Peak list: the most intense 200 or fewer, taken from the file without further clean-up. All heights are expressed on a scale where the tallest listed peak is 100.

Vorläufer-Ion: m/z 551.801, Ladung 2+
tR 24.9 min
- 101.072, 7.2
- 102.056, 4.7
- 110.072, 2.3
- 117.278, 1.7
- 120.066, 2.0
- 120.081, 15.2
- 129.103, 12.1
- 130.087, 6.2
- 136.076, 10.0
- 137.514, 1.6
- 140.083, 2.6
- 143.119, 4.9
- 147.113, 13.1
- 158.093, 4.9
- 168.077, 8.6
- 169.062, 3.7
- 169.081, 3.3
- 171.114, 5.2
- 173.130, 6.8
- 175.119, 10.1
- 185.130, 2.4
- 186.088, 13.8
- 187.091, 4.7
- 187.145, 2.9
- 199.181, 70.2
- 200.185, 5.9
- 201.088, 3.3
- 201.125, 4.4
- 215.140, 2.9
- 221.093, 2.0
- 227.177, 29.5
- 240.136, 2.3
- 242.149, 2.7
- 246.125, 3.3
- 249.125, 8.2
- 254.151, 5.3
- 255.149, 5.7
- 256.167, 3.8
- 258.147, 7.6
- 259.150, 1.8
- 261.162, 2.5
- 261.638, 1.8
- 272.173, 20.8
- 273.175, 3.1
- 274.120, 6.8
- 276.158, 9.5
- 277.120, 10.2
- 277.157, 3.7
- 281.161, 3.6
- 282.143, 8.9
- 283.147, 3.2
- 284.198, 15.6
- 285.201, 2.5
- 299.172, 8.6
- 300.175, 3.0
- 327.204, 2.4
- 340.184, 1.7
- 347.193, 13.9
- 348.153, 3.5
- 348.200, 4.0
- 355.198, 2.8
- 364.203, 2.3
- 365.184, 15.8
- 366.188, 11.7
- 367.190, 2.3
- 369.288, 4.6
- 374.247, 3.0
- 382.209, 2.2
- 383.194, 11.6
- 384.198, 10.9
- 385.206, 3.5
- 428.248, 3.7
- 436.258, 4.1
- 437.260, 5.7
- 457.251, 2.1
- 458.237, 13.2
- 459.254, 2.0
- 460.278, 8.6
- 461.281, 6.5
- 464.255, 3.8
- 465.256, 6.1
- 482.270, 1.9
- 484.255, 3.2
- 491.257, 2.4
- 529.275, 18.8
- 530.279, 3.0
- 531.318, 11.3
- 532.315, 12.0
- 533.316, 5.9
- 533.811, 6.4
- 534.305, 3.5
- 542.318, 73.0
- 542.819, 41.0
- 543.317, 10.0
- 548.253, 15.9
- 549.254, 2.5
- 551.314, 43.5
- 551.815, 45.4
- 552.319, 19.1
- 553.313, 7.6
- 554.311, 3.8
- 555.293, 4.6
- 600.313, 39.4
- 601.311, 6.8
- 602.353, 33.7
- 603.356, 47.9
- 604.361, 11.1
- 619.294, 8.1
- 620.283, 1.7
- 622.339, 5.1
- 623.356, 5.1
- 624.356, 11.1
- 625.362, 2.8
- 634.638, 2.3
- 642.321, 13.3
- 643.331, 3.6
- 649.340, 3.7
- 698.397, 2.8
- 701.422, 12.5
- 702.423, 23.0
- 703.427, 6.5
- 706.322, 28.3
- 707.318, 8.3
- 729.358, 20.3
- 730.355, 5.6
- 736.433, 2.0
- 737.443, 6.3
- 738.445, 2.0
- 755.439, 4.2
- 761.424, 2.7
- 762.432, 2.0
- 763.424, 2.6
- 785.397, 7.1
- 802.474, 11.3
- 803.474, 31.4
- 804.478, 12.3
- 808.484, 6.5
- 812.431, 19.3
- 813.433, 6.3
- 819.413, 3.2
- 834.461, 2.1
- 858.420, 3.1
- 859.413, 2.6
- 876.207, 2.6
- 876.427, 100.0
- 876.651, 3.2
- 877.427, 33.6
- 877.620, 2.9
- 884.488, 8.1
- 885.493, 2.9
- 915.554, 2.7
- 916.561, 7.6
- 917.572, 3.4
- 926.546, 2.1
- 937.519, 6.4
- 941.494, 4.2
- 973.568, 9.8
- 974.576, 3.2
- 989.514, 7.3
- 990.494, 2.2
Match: LLGLSAPERM(+15.99) (98%)
Modified residues: oxidation on M10 | Elemental formula: C47H83N13O15S | Calculated monoisotopic mass: 1101.5852 Da | Backbone bonds with an ion: 6 of 9 | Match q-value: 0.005 | Residues whose order the peaks leave open: P7-M10
Labelled peaks:
876.427 → y8
199.181 → a2
877.427 → y8 isotope
227.177 → b2
706.322 → y6
812.431 → y8-CH4SO
548.253 → y4
284.198 → b3
642.321 → y6-CH4SO
460.278 → b9-H2O++
619.294 → y5
258.147 → internal-GLS
989.514 → y9
813.433 → y8-CH4SO isotope
200.185 → a2 isotope
102.056 → imm. E
555.293 → y5-CH4SO
819.413 → y7
484.255 → y4-CH4SO
858.420 → y8-H2O
859.413 → y8-NH3
285.201 → b3 isotope
549.254 → y4 isotope
240.136 → internal-GLS-H2O
259.150 → internal-GLS isotope
Looks chimeric with: QGLTVAALAEK, charge 2, m/z 550.82; its peaks: y1 147.113, b2 186.088, y2 276.158, b3 299.172, y3 347.193, y5 531.318, y6 602.353, y7 701.422, y8 802.474, y9 915.554

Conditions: Species: Desulfofundulus sp. TPOSR. Recorded for this sample: strain: TPOSR (DSM 110707); genome: GCF_011393055.1; material: cells; treatment: lactate (20 mM) as electron donor; time: mid-exponential phase. Enzyme used for proteolysis: trypsin. Instrument: Orbitrap Exploris 480 (fragmentation by HCD).